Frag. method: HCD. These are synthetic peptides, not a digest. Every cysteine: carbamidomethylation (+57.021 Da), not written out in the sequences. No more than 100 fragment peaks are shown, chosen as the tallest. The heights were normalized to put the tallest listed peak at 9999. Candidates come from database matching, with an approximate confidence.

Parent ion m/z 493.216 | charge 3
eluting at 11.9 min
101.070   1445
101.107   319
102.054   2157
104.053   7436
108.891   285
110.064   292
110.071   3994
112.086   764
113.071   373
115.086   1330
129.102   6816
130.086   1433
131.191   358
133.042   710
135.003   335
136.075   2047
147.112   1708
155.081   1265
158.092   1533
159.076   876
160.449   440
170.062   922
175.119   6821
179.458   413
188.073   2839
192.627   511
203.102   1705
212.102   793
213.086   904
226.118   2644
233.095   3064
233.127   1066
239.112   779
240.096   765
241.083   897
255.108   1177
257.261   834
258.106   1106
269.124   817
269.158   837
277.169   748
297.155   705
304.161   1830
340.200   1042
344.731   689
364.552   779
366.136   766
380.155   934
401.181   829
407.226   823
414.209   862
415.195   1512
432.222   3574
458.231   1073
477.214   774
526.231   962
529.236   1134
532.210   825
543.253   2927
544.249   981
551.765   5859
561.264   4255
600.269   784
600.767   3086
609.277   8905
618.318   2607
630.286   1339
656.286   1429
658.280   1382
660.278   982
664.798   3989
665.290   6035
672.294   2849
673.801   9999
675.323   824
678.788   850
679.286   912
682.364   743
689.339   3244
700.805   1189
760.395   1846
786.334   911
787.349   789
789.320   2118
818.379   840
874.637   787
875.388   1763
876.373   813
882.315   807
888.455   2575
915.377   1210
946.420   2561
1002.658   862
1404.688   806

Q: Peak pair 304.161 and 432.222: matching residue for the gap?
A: The match is glutamine (Q): gap 128.061, residue mass 128.059.

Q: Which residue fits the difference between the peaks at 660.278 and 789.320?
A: Between the peaks lies a gap of 129.042, matching glutamate (E), for which the residue mass is 129.043.

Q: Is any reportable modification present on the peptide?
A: Negative.

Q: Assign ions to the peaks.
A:
175.119 y1
304.161 y2
432.222 y3
561.264 y4
875.388 y7
946.420 y8
551.765 y9(2+)
609.277 y10(2+)
673.801 y11(2+)
532.210 b4
660.278 b6
789.320 b7
158.092 y1-NH3
414.209 y3-H2O
415.195 y3-NH3
543.253 y4-H2O
672.294 y5-NH3
600.269 y10-H2O(2+)
600.767 y10-NH3(2+)
664.798 y11-H2O(2+)
665.290 y11-NH3(2+)
233.095 a2
240.096 int(EQ-H2O)
258.106 int(EQ)
401.181 int(EDR)
101.070 imm Q
102.054 imm E
104.053 imm M
112.086 imm R-NH3

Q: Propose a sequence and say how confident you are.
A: MEDRAGEQEQER, 0.99

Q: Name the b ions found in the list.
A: b4, b6 and b7.

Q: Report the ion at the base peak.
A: Peak at m/z 673.801, assigned y11(2+): the last 11 residues (EDRAGEQEQER), charge 2+.

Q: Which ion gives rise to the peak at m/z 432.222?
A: m/z 432.222 is assigned as y3, that is, the last 3 residues (QER), charge 1+.